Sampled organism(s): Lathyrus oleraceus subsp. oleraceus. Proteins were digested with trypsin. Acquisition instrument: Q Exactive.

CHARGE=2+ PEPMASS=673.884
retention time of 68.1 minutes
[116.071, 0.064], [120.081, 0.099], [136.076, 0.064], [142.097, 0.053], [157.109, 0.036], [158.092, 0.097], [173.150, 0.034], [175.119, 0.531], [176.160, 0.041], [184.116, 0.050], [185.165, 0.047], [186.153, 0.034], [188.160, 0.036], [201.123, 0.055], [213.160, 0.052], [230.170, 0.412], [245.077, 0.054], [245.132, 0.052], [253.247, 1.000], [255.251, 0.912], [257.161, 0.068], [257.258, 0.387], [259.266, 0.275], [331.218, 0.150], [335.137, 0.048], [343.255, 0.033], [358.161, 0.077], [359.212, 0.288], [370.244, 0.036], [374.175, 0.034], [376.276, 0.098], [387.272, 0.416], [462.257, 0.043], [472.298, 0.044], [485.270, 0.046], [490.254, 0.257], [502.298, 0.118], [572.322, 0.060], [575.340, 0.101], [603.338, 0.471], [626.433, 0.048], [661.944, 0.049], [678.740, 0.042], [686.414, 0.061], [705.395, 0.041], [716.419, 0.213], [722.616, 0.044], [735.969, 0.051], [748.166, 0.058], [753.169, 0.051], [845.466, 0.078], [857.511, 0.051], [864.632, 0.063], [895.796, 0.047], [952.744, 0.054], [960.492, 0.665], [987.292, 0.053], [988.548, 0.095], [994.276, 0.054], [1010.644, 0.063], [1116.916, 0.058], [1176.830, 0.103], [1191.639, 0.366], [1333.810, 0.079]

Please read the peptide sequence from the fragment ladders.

A precursor at m/z 673.884 with charge 2+ means a neutral mass of 1345.753 Da.

y series, read from the C-terminus, starting from water plus a proton (19.018):
y1 175.119: +156.101 = R
y3 387.272: +212.153 = possibly L/I + V
y4 502.298: +115.026 = D
y 857.511: +355.213 = an open gap
y 988.548: +131.037 = M
The whole peptide (MH+) lies 358.21 above the last y ion, matching E with the terminal +229.16

b ladder as read from the N-terminus, with a proton (1.007) as the base:
b1 359.212: +358.205 = E with the terminal +229.16
b2 490.254: +131.042 = M
b3 603.338: +113.084 = L/I
b4 716.419: +113.081 = L/I
b5 845.466: +129.047 = E
b6 960.492: +115.026 = D
How far from the last b ion to MH+ minus water? 368.26 = an open gap

Putting the steps together: (tmt)-EMLLED[212.153]R. This is not a full sequence. Read L as L or I.

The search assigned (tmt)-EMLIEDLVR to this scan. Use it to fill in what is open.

Gap 212.153 -> LV (212.152)
Whole peptide: calculated 1345.748 Da, measured 1345.753.

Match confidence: confident
Ions assigned:
175.119 → y1 +R
387.272 → y3 +LV
502.298 → y4 +D
857.511 → y7 +LIE
988.548 → y8 +M
359.212 → b1 +(tmt)-E
490.254 → b2 +M
603.338 → b3 +L
716.419 → b4 +I
845.466 → b5 +E
960.492 → b6 +D
157.109 → y1-H2O
158.092 → y1-NH3
257.161 → y2-NH3
370.244 → y3-NH3
485.270 → y4-NH3
331.218 → a1
462.257 → a2
575.340 → a3
185.165 → internal LV-CO
213.160 → internal LV
245.077 → internal ED
245.132 → internal ML
358.161 → internal IED
230.170 → whole tag